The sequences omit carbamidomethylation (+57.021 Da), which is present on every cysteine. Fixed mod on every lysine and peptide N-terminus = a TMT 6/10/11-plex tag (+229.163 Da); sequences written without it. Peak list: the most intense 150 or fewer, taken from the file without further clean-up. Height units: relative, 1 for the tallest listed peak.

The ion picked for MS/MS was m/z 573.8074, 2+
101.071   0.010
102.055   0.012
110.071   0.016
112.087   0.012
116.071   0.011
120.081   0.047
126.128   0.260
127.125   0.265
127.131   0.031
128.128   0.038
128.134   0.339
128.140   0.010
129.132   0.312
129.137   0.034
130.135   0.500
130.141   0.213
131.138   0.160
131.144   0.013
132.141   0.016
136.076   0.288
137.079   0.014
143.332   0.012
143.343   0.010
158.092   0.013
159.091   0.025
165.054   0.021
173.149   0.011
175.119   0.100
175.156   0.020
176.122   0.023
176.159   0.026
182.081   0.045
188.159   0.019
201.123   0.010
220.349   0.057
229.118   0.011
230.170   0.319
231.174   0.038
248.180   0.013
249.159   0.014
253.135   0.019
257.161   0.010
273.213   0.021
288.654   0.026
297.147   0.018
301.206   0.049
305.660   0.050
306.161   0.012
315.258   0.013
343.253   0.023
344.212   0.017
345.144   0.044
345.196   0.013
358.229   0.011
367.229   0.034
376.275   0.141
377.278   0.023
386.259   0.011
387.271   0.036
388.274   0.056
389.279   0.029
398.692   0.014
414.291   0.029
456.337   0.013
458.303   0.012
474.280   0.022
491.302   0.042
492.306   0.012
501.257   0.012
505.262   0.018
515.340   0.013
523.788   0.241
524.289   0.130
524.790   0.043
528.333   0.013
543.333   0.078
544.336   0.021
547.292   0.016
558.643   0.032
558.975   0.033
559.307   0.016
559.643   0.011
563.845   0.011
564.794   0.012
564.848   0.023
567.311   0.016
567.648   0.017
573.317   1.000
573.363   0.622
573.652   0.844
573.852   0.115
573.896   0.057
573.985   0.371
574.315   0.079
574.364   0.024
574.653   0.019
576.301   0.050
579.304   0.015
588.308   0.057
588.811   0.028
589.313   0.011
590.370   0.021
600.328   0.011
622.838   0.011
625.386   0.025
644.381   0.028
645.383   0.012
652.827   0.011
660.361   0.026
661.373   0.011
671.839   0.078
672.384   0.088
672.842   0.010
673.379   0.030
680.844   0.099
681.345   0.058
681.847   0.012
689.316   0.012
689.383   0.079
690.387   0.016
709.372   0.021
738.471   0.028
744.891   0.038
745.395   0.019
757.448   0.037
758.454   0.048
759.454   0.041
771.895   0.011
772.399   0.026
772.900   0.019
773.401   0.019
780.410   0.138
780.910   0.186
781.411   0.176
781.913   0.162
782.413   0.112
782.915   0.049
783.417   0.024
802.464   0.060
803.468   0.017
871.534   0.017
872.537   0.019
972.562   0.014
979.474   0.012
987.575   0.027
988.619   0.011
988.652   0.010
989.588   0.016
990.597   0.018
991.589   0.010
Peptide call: QM(ox)ALLYY (confidence 80%)
Measured neutral mass: 1145.600 Da
Assigned peaks: [(182.081, "y1"), (345.144, "y2"), (358.229, "b1"), (505.262, "b2"), (576.301, "b3"), (689.383, "b4"), (802.464, "b5"), (625.386, "b4-CH4SO"), (738.471, "b5-CH4SO"), (564.794, "precursor-H2O++"), (101.071, "imm Q"), (136.076, "imm Y"), (230.170, "cleaved tag"), (126.128, "tag reporter"), (127.125, "tag reporter"), (127.131, "tag reporter"), (128.128, "tag reporter"), (128.134, "tag reporter"), (128.140, "tag reporter"), (129.132, "tag reporter"), (129.137, "tag reporter"), (130.135, "tag reporter"), (130.141, "tag reporter"), (131.138, "tag reporter"), (131.144, "tag reporter"), (132.141, "tag reporter iso1"), (137.079, "imm Y iso1"), (231.174, "cleaved tag iso1"), (690.387, "b4 iso1"), (803.468, "b5 iso1")]

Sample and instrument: The sample was taken from Oceanidesulfovibrio marinus. Recorded for this sample: run type: fraction series; strain: CS1; material: cells. The proteins had been digested by trypsin. Acquisition details: instrument Q Exactive Plus, fragmentation HCD.